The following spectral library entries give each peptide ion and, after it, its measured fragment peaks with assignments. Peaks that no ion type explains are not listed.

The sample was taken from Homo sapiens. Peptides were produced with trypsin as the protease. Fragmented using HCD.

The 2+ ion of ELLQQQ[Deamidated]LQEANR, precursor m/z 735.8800
#1 m=175.117 h=4 (y1)
#2 m=215.138 h=49 (a2)
#3 m=225.123 h=18 (b2-H2O)
#4 m=242.149 h=33 (LQ internal)
#5 m=243.133 h=46 (b2)
#6 m=257.124 h=5 (QQ internal)
#7 m=258.107 h=5 (QQ[Deamidated] internal)
#8 m=289.162 h=18 (y2)
#9 m=338.207 h=10 (b3-H2O)
#10 m=355.234 h=5 (LLQ internal)
#11 m=360.200 h=29 (y3)
#12 m=489.240 h=41 (y4)
#13 m=549.270 h=30 (y9-H2O 2+)
#14 m=594.318 h=7 (b5-H2O)
#15 m=600.279 h=6 (y5-NH3)
#16 m=617.300 h=45 (y5)
#17 m=730.379 h=58 (y6)
#18 m=859.423 h=60 (y7)
#19 m=969.479 h=9 (y8-H2O)
#20 m=970.457 h=21 (y8-NH3)
#21 m=987.485 h=100 (y8)
#22 m=1098.513 h=8 (y9-NH3)
#23 m=1115.545 h=51 (y9)
#24 m=1228.624 h=8 (y10)
Probability: 99%

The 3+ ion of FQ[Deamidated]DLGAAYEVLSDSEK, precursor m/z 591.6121
#1 m=120.081 h=39 (imm(F))
#2 m=129.102 h=35 (y1-H2O)
#3 m=130.087 h=11 (y1-NH3)
#4 m=136.076 h=100 (imm(Y))
#5 m=147.113 h=25 (y1)
#6 m=183.113 h=6 (LS-H2O internal)
#7 m=201.123 h=14 (LS internal)
#8 m=207.113 h=13 (AY-CO internal)
#9 m=229.118 h=7 (DL internal)
#10 m=235.108 h=7 (AY internal)
#11 m=242.150 h=5 (LGA internal)
#12 m=249.123 h=15 (a2)
#13 m=258.145 h=6 (y2-H2O)
#14 m=265.118 h=10 (YE-CO internal)
#15 m=276.156 h=6 (y2)
#16 m=277.118 h=13 (b2)
#17 m=286.141 h=8 (DLG internal)
#18 m=293.113 h=20 (YE internal)
#19 m=357.176 h=8 (DLGA internal)
#20 m=363.188 h=29 (y3)
#21 m=392.142 h=16 (b3)
#22 m=478.213 h=19 (y4)
#23 m=565.246 h=95 (y5)
#24 m=633.282 h=12 (b6)
#25 m=660.320 h=7 (y6-H2O)
#26 m=678.330 h=88 (y6)
#27 m=704.323 h=26 (b7)
#28 m=777.399 h=59 (y7)
#29 m=867.382 h=10 (b8)
#30 m=888.429 h=11 (y8-H2O)
#31 m=906.439 h=29 (y8)
#32 m=996.435 h=9 (b9)
#33 m=1069.505 h=7 (y9)
Probability: 99%